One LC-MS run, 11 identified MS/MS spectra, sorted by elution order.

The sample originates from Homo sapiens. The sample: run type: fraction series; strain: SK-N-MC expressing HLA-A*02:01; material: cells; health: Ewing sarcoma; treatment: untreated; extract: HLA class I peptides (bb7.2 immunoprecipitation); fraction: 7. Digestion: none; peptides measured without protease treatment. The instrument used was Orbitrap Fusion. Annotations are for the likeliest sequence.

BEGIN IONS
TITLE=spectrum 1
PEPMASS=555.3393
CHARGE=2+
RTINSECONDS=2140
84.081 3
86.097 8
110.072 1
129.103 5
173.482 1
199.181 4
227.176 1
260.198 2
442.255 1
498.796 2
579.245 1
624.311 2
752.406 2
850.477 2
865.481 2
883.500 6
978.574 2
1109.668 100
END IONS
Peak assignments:
- 260.198: y2+ +KL
- 883.500: y8+
- 442.255: y8++
- 498.796: y9++ +L
- 227.176: b2+ +LL
- 850.477: b8+
- 978.574: b9+ +K
- 199.181: a2+
- 1109.668: p+
- 84.081: imm K-NH3
- 86.097: imm L/I
- 110.072: imm H
Putative peptide: LLDSKGHVKL (prob. 0.90)

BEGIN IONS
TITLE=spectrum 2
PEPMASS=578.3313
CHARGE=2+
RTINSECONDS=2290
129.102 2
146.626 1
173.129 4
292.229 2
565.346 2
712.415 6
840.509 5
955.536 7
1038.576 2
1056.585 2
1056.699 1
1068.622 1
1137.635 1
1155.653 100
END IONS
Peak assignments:
- 565.346: y4+
- 712.415: y5+ +F
- 840.509: y6+ +K
- 955.536: y7+ +D
- 1068.622: y8+ +L
- 1038.576: b8+
- 173.129: a2+
- 1155.653: p+
Putative peptide: SLDKFYRKV (prob. 0.99)

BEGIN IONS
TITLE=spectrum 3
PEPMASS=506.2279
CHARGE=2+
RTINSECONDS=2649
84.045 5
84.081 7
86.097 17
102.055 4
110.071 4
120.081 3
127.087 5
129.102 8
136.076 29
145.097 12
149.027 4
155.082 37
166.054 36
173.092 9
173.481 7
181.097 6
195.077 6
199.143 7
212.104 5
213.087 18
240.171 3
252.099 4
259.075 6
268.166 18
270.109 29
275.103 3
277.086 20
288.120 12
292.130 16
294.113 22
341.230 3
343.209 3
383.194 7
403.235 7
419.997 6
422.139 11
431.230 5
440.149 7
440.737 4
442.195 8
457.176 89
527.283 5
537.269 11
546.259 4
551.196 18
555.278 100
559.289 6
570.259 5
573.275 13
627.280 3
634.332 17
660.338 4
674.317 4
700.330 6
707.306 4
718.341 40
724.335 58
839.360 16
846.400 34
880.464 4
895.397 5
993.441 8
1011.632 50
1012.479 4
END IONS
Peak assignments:
- 166.054: y1+ +M(+15.99)
- 294.113: y2+ +Q
- 457.176: y3+ +Y
- 570.259: y4+ +L
- 627.280: y5+ +G
- 724.335: y6+ +P
- 839.360: y7+ +D
- 173.092: b2+ +AT
- 288.120: b3+ +D
- 442.195: b5+ +PG
- 555.278: b6+ +L
- 718.341: b7+ +Y
- 846.400: b8+ +Q
- 102.055: y1-CH4SO+
- 277.086: y2-NH3+
- 440.149: y3-NH3+
- 660.338: y6-CH4SO+
- 707.306: y6-NH3+
- 155.082: b2-H2O+
- 270.109: b3-H2O+
- 537.269: b6-H2O+
- 700.330: b7-H2O+
- 145.097: a2+
- 527.283: a6+
- 213.087: int(DP)
- 268.166: int(PGL)
- 292.130: int(YQ)
- 383.194: int(DPGL)
- 431.230: int(PGLY)
- 559.289: int(PGLYQ)
- 84.045: imm Q-NH3
- 86.097: imm L/I
- 136.076: imm Y
Putative peptide: ATDPGLYQM(+15.99) (prob. 0.99)

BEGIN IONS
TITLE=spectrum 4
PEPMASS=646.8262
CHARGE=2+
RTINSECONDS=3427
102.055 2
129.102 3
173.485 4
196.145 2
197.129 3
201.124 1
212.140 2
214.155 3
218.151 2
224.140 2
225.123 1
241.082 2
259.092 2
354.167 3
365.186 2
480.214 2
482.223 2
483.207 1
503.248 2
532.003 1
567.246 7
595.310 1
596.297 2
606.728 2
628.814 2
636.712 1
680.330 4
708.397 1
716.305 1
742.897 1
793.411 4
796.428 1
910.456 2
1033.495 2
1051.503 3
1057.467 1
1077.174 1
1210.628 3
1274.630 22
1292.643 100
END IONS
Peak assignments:
- 218.151: y2+ +KA
- 365.186: y3+ +M(+15.99)
- 480.214: y4+ +D
- 567.246: y5+ +S
- 680.330: y6+ +L
- 793.411: y7+ +L
- 1051.503: y9+ +EE
- 201.124: y2-NH3+
- 503.248: y5-CH4SO+
- 1033.495: y9-H2O+
- 224.140: b2-H2O+
- 225.123: b2-NH3+
- 354.167: b3-NH3+
- 482.223: b4-H2O+
- 483.207: b4-NH3+
- 595.310: b5-H2O+
- 596.297: b5-NH3+
- 708.397: b6-H2O+
- 910.456: b8-H2O+
- 214.155: a2+
- 1292.643: p+
- 102.055: imm E
Putative peptide: QLEELLSDM(+15.99)KA (prob. 0.99)

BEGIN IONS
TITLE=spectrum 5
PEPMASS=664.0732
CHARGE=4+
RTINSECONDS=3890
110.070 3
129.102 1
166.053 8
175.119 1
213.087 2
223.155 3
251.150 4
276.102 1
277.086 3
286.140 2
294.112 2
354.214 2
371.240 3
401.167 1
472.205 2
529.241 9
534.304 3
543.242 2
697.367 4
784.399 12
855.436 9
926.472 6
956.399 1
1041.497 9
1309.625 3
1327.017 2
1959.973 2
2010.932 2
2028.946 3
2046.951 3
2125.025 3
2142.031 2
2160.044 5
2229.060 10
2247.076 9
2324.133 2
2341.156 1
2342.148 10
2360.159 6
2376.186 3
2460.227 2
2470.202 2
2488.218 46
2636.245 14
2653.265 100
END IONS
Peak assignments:
- 166.053: y1+ +M(+15.99)
- 294.112: y2+ +Q
- 2125.025: y18+
- 251.150: b2+ +HL
- 529.241: b4+ +YD
- 2046.951: b17+
- 2160.044: b18+ +I
- 2247.076: b19+ +S
- 2360.159: b20+ +L
- 2488.218: b21+ +Q
- 276.102: y2-H2O+
- 277.086: y2-NH3+
- 2028.946: b17-H2O+
- 2142.031: b18-H2O+
- 2229.060: b19-H2O+
- 2342.148: b20-H2O+
- 2470.202: b21-H2O+
- 223.155: a2+
- 2460.227: a21+
- 2653.265: p+
- 213.087: int(DP)
- 110.070: imm H
Putative peptide: HLYDPKMQTDKPFDQTTISLQM(+15.99) (prob. 0.90)

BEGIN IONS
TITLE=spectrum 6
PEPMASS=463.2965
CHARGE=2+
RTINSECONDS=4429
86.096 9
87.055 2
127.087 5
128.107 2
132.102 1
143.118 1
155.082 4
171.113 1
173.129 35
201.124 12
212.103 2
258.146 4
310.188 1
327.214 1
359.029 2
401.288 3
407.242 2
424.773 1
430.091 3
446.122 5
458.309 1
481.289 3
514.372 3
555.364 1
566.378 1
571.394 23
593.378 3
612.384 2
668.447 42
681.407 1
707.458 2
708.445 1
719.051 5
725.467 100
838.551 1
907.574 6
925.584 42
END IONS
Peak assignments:
- 132.102: y1+ +L
- 401.288: y3+ +RI
- 514.372: y4+ +L
- 571.394: y5+ +G
- 668.447: y6+ +P
- 725.467: y7+ +G
- 838.551: y8+ +L
- 201.124: b2+ +SL
- 258.146: b3+ +G
- 681.407: b7+
- 708.445: y7-NH3+
- 173.129: a2+
- 925.584: p+
- 127.087: int(GP-CO)
- 143.118: int(LG-CO)
- 155.082: int(GP)
- 171.113: int(LG)
- 212.103: int(GPG)
- 327.214: int(GLR)
- 86.096: imm L/I
Putative peptide: SLGPGLRIL (prob. 0.99)

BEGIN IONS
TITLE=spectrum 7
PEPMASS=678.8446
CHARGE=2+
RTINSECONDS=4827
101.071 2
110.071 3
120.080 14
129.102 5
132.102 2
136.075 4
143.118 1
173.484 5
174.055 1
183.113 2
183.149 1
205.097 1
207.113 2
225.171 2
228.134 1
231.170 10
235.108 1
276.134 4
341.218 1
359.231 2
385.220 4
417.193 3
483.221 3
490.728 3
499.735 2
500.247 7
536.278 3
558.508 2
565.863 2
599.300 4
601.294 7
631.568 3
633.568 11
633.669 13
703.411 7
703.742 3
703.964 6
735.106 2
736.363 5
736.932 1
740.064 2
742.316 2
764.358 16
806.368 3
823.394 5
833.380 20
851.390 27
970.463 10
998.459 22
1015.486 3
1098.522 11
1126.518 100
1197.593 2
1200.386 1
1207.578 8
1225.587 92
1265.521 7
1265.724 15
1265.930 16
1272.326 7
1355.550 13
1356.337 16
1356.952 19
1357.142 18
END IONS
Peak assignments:
- 132.102: y1+ +I
- 231.170: y2+ +V
- 359.231: y3+ +Q
- 385.220: b3+ +RLD
- 500.247: b4+ +D
- 601.294: b5+ +T
- 764.358: b6+ +Y
- 851.390: b7+ +S
- 998.459: b8+ +F
- 499.735: b8++
- 1126.518: b9+ +Q
- 1225.587: b10+ +V
- 341.218: y3-H2O+
- 483.221: b4-NH3+
- 833.380: b7-H2O+
- 417.193: b7-H2O++
- 490.728: b8-H2O++
- 1207.578: b10-H2O+
- 736.363: a6+
- 823.394: a7+
- 970.463: a8+
- 1098.522: a9+
- 1197.593: a10+
- 207.113: int(SF-CO)
- 228.134: int(QV)
- 235.108: int(SF)
- 276.134: int(FQ)
- 101.071: imm Q
- 120.080: imm F
- 136.075: imm Y
Putative peptide: RLDDTYSFQVI (prob. 0.99)

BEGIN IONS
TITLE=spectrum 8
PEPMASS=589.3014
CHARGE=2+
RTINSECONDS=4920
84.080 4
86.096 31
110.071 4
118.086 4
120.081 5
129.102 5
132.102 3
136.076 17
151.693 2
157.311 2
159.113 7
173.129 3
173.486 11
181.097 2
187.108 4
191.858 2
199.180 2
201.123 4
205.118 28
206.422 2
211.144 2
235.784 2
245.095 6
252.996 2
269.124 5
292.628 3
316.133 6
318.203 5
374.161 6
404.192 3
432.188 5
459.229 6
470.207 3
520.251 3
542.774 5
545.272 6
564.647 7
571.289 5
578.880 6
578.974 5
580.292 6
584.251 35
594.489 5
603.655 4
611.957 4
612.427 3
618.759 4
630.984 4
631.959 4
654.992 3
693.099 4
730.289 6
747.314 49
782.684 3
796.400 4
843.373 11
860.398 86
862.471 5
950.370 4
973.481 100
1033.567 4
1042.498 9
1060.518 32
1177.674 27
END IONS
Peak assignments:
- 118.086: y1+ +V
- 205.118: y2+ +S
- 318.203: y3+ +I
- 862.471: y8+
- 245.095: b2+ +PM(+15.99)
- 316.133: b3+ +A
- 470.207: b5+ +PG
- 584.251: b6+ +N
- 747.314: b7+ +Y
- 860.398: b8+ +L
- 973.481: b9+ +I
- 1060.518: b10+ +S
- 187.108: y2-H2O+
- 181.097: b2-CH4SO+
- 520.251: b6-CH4SO+
- 730.289: b7-NH3+
- 796.400: b8-CH4SO+
- 843.373: b8-NH3+
- 1042.498: b10-H2O+
- 580.292: p-H2O++
- 173.129: int(IS-CO)
- 201.123: int(IS)
- 269.124: int(PGN)
- 432.188: int(PGNY)
- 545.272: int(PGNYL)
- 86.096: imm L/I
- 136.076: imm Y
Putative peptide: PM(+15.99)APGNYLISV (prob. 0.99)

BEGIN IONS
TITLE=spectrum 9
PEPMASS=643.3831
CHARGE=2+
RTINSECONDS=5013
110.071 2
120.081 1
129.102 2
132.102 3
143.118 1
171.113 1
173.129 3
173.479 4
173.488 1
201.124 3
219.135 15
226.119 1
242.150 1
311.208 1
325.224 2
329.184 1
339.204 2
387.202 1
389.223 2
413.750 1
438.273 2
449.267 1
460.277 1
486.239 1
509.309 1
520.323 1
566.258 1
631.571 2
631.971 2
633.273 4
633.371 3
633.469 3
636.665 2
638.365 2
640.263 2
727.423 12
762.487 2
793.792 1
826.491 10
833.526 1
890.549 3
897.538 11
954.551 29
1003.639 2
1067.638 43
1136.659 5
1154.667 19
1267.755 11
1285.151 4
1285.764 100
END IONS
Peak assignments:
- 132.102: y1+ +L
- 219.135: y2+ +S
- 460.277: y5+ +AGL
- 389.223: b3+ +KIM(+15.99)
- 727.423: b7+
- 826.491: b8+ +V
- 413.750: b8++
- 897.538: b9+ +A
- 449.267: b9++
- 954.551: b10+ +G
- 1067.638: b11+ +L
- 1154.667: b12+ +S
- 201.124: y2-H2O+
- 325.224: b3-CH4SO+
- 762.487: b8-CH4SO+
- 833.526: b9-CH4SO+
- 890.549: b10-CH4SO+
- 1003.639: b11-CH4SO+
- 1136.659: b12-H2O+
- 1285.764: p+
- 143.118: int(GL-CO)
- 171.113: int(GL)
- 226.119: int(PAG)
- 242.150: int(AGL)
- 329.184: int(AGLS)
- 339.204: int(PAGL)
- 438.273: int(PAGLV)
- 509.309: int(PAGLVA)
Putative peptide: KIM(+15.99)PAGLVAGLSL (prob. 0.99)

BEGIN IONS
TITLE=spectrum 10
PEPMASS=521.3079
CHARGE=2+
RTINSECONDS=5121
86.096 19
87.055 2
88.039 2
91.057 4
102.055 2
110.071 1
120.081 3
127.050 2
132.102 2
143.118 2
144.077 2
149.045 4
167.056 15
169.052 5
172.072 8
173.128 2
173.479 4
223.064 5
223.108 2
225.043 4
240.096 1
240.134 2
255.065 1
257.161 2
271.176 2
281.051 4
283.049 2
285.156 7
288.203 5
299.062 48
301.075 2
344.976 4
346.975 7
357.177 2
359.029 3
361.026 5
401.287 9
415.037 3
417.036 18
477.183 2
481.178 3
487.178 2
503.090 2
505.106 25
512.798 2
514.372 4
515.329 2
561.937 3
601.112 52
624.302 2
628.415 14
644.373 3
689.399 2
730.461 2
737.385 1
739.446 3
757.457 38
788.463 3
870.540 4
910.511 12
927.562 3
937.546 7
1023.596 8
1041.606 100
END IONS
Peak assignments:
- 132.102: y1+ +L
- 288.203: y2+ +R
- 401.287: y3+ +L
- 514.372: y4+ +I
- 628.415: y5+ +N
- 757.457: y6+ +E
- 870.540: y7+ +L
- 927.562: y8+ +G
- 172.072: b2+ +NG
- 285.156: b3+ +L
- 910.511: b8+
- 271.176: y2-NH3+
- 739.446: y6-H2O+
- 624.302: b6-NH3+
- 737.385: b7-NH3+
- 87.055: a1+
- 144.077: a2+
- 257.161: a3+
- 512.798: p-NH3++
- 1041.606: p+
- 357.177: int(LEN)
- 86.096: imm L/I
- 102.055: imm E
Putative peptide: NGLENILRL (prob. 0.99)

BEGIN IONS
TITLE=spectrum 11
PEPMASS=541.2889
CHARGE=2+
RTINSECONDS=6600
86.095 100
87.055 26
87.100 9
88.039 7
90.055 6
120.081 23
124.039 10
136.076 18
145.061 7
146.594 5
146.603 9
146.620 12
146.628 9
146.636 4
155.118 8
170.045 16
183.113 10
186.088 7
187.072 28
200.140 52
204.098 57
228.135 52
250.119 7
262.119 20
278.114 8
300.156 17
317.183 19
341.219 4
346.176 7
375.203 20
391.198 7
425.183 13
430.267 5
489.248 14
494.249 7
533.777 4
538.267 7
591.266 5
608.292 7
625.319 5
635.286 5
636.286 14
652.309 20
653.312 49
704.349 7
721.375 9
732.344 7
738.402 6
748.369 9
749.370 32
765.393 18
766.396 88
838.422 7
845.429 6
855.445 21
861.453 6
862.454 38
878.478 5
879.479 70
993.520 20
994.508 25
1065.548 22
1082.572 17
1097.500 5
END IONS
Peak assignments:
- 90.055: y1+ +A
- 204.098: y2+ +N
- 317.183: y3+ +L
- 430.267: y4+ +I
- 228.135: b2+ +NL
- 375.203: b3+ +F
- 489.248: b4+ +N
- 652.309: b5+ +Y
- 765.393: b6+ +I
- 878.478: b7+ +L
- 186.088: y2-H2O+
- 187.072: y2-NH3+
- 300.156: y3-NH3+
- 635.286: b5-NH3+
- 748.369: b6-NH3+
- 861.453: b7-NH3+
- 87.055: a1+
- 200.140: a2+
- 250.119: int(NY-CO)
- 262.119: int(FN)
- 278.114: int(NY)
- 341.219: int(ILN)
- 391.198: int(NYI)
- 425.183: int(FNY)
- 538.267: int(LFNY)
- 86.095: imm L/I
- 120.081: imm F
- 136.076: imm Y
- 87.100: imm L/I iso1
Putative peptide: NLFNYILNA (prob. 0.99)